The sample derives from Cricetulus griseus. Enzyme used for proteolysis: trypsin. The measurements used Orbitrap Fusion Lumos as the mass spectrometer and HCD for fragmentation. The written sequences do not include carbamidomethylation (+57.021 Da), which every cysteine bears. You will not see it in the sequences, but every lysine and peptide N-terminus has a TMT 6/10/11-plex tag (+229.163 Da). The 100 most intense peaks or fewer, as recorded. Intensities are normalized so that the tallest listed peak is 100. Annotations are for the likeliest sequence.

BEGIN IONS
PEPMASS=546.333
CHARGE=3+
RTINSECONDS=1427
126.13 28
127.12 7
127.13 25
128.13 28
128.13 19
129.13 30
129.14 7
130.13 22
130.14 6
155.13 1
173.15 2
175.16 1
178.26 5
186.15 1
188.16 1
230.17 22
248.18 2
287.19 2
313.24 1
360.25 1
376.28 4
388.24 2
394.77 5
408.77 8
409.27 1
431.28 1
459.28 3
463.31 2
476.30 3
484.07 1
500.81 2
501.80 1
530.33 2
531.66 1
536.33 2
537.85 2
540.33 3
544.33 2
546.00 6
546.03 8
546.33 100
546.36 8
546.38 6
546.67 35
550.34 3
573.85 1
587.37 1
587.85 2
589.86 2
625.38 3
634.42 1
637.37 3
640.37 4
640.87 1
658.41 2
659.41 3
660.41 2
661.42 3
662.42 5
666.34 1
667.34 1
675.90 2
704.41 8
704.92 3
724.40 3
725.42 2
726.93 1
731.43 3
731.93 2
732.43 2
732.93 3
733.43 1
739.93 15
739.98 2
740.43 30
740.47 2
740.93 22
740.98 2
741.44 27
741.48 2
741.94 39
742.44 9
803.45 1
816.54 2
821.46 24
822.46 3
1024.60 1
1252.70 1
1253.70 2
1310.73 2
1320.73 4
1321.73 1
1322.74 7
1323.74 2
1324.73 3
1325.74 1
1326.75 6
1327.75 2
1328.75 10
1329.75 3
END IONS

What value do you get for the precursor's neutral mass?
Subtract 1.00728 from the m/z and multiply the result by 3: 1635.977 Da.

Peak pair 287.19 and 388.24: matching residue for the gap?
It works out to 101.05, which fits threonine (T) (residue mass 101.05).

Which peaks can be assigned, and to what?
ion	m/z
y1 +K	376.28
y2 +S	463.31
y3 +S	550.34
y4 +S	637.37
y5 +S	724.40
y6 +P	821.46
y7 2+ +K	589.86
y8 2+ +A	625.38
y9 2+ +T	675.90
b1 +G	287.19
b2 +T	388.24
b3 +A	459.28
b4 +K	816.54
b4 2+	408.77
b6 2+ +PS	500.81
b7 2+ +S	544.33
b8 2+ +S	587.85
y6-H2O	803.45
a2	360.25
a3	431.28
precursor-H2O 3+	540.33
precursor 3+	546.33
intact tag	230.17
tag reporter	126.13
tag reporter	127.12
tag reporter	127.13
tag reporter	128.13
tag reporter	128.13
tag reporter	129.13
tag reporter	129.14
tag reporter	130.13
tag reporter	130.14
b4 2+ 13C	409.27
precursor 3+ 13C	546.67
y6 13C	822.46

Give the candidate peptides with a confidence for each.
#1 GTAKPSSSSK (99%)